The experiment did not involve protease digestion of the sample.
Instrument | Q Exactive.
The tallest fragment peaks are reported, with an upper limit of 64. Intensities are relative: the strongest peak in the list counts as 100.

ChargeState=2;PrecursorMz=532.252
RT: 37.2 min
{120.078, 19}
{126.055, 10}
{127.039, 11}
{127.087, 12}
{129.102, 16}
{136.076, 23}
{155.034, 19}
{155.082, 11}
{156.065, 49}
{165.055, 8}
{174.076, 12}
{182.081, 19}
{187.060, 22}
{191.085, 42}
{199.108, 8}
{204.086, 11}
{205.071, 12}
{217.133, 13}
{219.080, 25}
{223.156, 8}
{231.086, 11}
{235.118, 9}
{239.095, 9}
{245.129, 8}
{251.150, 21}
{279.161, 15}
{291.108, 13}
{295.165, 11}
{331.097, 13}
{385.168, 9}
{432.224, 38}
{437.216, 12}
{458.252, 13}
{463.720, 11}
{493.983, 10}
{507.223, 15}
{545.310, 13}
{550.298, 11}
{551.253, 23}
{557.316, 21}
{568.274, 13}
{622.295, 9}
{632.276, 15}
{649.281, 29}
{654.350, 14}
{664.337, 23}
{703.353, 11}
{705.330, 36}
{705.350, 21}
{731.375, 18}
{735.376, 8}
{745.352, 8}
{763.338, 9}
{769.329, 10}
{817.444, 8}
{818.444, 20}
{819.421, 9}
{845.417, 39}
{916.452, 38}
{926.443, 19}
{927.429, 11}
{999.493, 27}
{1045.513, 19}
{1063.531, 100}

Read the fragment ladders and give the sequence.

The precursor at m/z 532.252, charge 2+, has a neutral mass of 1062.489 Da.

The y series is read from the C-terminus and starts from water plus a proton (19.018):
y1 182.081: +163.063 = Y
y2 295.165: +113.084 = L/I
y3 432.224: +137.059 = H
y4 545.310: +113.086 = L/I
y(n) 731.375: +186.065 = a gap that fits W, or A + D, or E + G (order open)
y(n) 845.417: +114.042 = N
y(n) 916.452: +71.035 = A
From: last y ion; to: whole peptide (MH+); difference: 147.04 = M(+15.99)

From a start of one proton (1.007), the b ions read from the N-terminal end:
b2 219.080: +218.073 = a gap that fits A + M(+15.99), or M + S (order open)
b(n) 632.276: +413.196 = a gap, left open
b(n) 769.329: +137.053 = H
Beyond the last b ion, up to the whole peptide (MH+, less water): 276.16 = a gap that fits L/I + Y (order open)

Sequence with mass gaps: M(ox)AN{186.065}LHLY. Any L could be I.

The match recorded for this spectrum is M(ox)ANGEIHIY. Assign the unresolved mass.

Gap 186.065 -> GE (186.064)
Peptide mass: 1062.480 Da (calculated).

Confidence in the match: secure, 99%
Peak assignments:
191.085	a2
845.417	y7
916.452	y8
432.224	y3
705.330	b7-CH4SO
219.080	b2
136.076	imm(Y)
182.081	y1
731.375	y6
632.276	b6
545.310	y4
568.274	b6-CH4SO
437.216	int GEIH
155.082	b2-CH4SO
295.165	y2
769.329	b7
385.168	b7 2+